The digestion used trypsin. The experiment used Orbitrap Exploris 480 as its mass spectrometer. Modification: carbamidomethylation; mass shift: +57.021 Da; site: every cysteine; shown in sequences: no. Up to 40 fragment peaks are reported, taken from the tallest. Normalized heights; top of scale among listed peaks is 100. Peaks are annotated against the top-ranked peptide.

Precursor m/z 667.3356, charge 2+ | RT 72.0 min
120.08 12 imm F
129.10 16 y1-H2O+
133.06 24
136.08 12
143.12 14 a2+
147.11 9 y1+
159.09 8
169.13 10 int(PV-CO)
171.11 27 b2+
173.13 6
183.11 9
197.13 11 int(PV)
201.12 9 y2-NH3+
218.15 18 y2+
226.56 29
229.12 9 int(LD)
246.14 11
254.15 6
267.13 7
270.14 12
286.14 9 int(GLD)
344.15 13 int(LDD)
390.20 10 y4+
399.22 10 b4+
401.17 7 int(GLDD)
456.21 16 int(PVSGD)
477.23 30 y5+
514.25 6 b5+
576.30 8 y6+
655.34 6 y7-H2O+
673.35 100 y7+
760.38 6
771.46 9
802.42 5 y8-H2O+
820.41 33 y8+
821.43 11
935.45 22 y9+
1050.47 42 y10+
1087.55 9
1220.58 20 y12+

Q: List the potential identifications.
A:
1. LGLDDFPVSGDAK, probability 0.99

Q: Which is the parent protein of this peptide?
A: Transketolase (Ferpe_1960, H9UER5), residues 587 to 599.

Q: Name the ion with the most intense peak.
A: At m/z 673.35: y7+, corresponding to the last 7 residues (PVSGDAK), charge 1+.

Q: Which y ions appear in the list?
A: y1, y2, y4, y5, y6, y7, y8, y9, y10 and y12.